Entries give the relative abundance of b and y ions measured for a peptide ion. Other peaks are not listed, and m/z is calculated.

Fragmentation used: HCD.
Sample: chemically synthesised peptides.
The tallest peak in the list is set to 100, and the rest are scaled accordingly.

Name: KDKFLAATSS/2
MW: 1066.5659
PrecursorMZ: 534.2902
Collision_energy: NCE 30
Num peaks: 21
106.050 21 y1
193.082 100 y2
244.129 19 b2
294.130 25 y3
352.211 3 b6^2
365.167 7 y4
372.224 14 b3
387.729 6 b7^2
436.204 6 y5
438.253 18 b8^2
481.769 22 b9^2
519.293 8 b4
549.288 3 y6
632.377 24 b5
696.356 1 y7
703.414 26 b6
774.451 44 b7
824.451 4 y8
875.499 41 b8
939.478 8 y9
962.531 5 b9

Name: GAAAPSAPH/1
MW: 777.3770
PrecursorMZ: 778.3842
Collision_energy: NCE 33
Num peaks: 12
156.077 21 y1
200.103 9 b3
253.130 100 y2
271.140 9 b4
324.167 10 y3
368.193 3 b5
411.199 7 y4
455.225 9 b6
508.251 61 y5
526.262 14 b7
579.289 6 y6
650.326 3 y7

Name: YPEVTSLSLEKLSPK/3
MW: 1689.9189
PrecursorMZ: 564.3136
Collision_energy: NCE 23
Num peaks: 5
261.123 25 b2
601.853 38 y11^2
651.387 25 y12^2
715.909 100 y13^2
764.435 88 y14^2

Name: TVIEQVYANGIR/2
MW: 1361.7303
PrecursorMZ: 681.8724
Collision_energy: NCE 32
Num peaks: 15
175.119 18 y1
201.123 100 b2
288.203 6 y2
314.207 14 b3
345.224 16 y3
443.250 6 b4
459.267 15 y4
530.305 29 y5
571.309 6 b5
670.377 4 b6
693.368 85 y6
792.436 54 y7
920.495 65 y8
1049.537 76 y9
1162.621 51 y10

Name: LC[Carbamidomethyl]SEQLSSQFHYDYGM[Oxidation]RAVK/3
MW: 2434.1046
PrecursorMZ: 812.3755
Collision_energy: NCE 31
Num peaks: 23
147.113 13 y1
274.122 80 b2
317.218 3 y3
361.154 15 b3
490.197 4 b4
559.769 2 y9^2
618.255 10 b5
628.298 9 y10^2
677.376 8 y6
701.832 10 y11^2
731.339 3 b6
765.862 3 y12^2
809.378 17 y13^2
840.440 33 y7
852.894 77 y14^2
909.436 56 y15^2
955.467 15 y8
973.465 26 y16^2
1037.986 24 y17^2
1081.502 100 y18^2
1118.530 13 y9
1161.518 15 y19^2
1255.589 7 y10

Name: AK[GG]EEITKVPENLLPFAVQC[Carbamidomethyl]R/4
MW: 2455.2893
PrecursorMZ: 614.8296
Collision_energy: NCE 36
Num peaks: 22
175.119 5 y1
314.182 7 b2
335.150 3 y2
439.221 18 y7^2
443.225 5 b3
463.208 10 y3
507.285 2 b8^2
555.811 1 b9^2
562.277 14 y4
572.267 4 b4
620.333 6 b10^2
633.314 30 y5
677.354 13 b11^2
685.352 6 b5
733.896 7 b12^2
780.382 25 y6
786.399 4 b6
877.435 100 y7
914.494 3 b7
990.519 2 y8
1013.563 14 b8
1239.658 1 b10

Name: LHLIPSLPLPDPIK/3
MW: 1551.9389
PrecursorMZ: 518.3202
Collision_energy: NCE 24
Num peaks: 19
147.113 2 y1
251.150 5 b2
285.168 7 y5^2
287.689 1 b5^2
331.205 3 b6^2
357.250 25 y3
364.234 14 b3
387.747 4 b7^2
390.237 80 y7^2
436.274 11 b8^2
446.779 3 y8^2
472.277 2 y4
477.318 31 b4
569.329 100 y5
661.403 42 b6
682.413 9 y6
774.487 61 b7
779.466 74 y7
984.624 2 b9

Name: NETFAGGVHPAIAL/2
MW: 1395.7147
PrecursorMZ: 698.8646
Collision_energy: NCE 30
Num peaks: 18
132.102 22 y1
203.139 26 y2
244.093 100 b2
316.223 3 y3
345.140 44 b3
484.313 32 y5
492.209 4 b4
563.246 6 b5
621.372 16 y6
777.462 10 y8
834.483 58 y9
905.520 57 y10
913.416 6 b9
1052.589 46 y11
1081.506 4 b11
1153.636 40 y12
1194.590 5 b12
1265.627 3 b13

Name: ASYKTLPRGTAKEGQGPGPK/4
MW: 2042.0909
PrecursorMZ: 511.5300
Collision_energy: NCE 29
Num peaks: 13
159.076 17 b2
244.166 33 y2
455.261 33 y5
468.593 17 b13^3
531.962 100 y16^3
573.817 33 b11^2
574.660 83 y17^3
600.651 17 b18^3
629.015 67 y18^3
637.864 17 b12^2
640.341 33 y7
658.025 17 y19^3
797.439 17 y16^2